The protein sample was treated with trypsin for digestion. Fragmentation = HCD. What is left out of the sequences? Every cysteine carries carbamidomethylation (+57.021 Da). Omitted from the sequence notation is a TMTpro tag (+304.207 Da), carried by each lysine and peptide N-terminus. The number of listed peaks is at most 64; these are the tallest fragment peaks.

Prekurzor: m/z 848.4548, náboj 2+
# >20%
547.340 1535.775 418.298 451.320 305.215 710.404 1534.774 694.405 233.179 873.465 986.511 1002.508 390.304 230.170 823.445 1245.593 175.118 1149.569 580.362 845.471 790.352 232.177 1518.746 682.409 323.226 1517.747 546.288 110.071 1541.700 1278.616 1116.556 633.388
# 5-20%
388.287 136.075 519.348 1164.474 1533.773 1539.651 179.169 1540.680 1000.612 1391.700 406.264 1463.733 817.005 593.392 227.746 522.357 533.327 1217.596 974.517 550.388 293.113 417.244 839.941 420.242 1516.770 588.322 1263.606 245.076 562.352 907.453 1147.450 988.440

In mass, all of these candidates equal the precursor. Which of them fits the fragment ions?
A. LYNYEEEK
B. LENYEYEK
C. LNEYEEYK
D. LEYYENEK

Candidate D. Matching the b and y ions to the spectrum gives 6 for A, 8 for B, 4 for C and 14 for D.

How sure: 99%
Ions assigned:
136.075 → imm Y
293.113 → int EY
305.215 → cleaved tag
390.304 → a1
418.298 → b1
451.320 → y1
519.348 → a2
547.340 → b2
562.352 → y2-18
580.362 → y2
682.409 → a3
694.405 → y3
710.404 → b3
823.445 → y4
839.941 → parent-17(2+)
845.471 → a4
873.465 → b4
974.517 → a5
986.511 → y5
1002.508 → b5
1116.556 → b6
1149.569 → y6
1217.596 → a7
1245.593 → b7
1278.616 → y7